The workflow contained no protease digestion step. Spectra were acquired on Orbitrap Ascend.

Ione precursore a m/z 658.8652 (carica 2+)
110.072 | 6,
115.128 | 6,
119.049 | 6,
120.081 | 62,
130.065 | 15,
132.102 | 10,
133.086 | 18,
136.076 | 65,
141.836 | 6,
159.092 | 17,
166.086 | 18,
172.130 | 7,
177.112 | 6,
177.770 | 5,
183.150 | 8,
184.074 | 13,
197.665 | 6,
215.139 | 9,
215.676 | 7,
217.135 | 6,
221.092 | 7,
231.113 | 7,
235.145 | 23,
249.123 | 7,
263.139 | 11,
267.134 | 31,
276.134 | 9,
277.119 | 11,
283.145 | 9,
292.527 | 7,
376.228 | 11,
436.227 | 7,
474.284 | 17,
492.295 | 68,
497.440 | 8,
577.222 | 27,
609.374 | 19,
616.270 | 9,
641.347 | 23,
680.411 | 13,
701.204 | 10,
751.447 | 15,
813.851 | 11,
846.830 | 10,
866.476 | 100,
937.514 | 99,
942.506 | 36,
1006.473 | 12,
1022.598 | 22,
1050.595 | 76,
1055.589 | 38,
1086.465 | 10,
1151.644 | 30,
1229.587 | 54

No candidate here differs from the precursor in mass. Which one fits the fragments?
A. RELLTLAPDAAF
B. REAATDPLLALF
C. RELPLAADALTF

RELPLAADALTF, option C. Looking at matched b and y ions, we get 2 for A, 2 for B and 10 for C.

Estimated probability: 99%
Ions assigned:
166.086,y1
267.134,y2
609.374,b5
680.411,b6
751.447,b7
376.228,b7²⁺
866.476,b8
937.514,b9
1050.595,b10
1151.644,b11
249.123,y2-H2O
1022.598,a10
215.139,int LT
120.081,imm F